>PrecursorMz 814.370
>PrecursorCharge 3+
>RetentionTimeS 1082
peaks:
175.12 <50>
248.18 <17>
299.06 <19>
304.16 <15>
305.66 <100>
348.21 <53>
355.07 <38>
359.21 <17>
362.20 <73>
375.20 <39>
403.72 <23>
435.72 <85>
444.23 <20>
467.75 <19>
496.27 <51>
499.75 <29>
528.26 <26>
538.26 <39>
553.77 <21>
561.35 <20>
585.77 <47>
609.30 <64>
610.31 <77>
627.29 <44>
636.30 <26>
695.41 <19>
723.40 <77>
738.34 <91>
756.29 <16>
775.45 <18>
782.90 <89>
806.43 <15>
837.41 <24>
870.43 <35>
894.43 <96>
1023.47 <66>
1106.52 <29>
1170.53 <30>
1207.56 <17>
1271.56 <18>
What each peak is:
y1 175.12
y2 304.16
y3 375.20
y4 538.26
y5 609.30
y6 738.34
y7 837.41
y8 894.43
y9 1023.47
y11 1271.56
b1 359.21
b2 496.27
b3 610.31
b3 2+ 305.66
b4 723.40
b4 2+ 362.20
b5 870.43
b5 2+ 435.72
b6 2+ 499.75
b7 2+ 528.26
b8 2+ 585.77
b9 2+ 636.30
y11-CH4SO 1207.56
b9-H2O 2+ 627.29
a4 695.41
Possible peptides:
  [+229.1629]-EHNIM[+15.9949]QGDTM[+15.9949]EGVEAYAER	99%
Mods: a TMT 6/10/11-plex tag on the N-terminus, oxidation on M5 and oxidation on M10; Molecular formula: C97[13C]4H158N27[15N]O38S2; Calculated monoisotopic mass: 2440.0838 Da; Intensity explained: 74%; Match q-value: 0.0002; Organism: Oceanidesulfovibrio marinus

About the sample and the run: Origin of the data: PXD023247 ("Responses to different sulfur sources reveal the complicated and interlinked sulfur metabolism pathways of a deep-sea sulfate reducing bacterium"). Source organism: Oceanidesulfovibrio marinus. Sample details: run type: fraction series; strain: CS1; material: cells. Proteolytic enzyme: trypsin. These are HCD spectra acquired on Q Exactive Plus.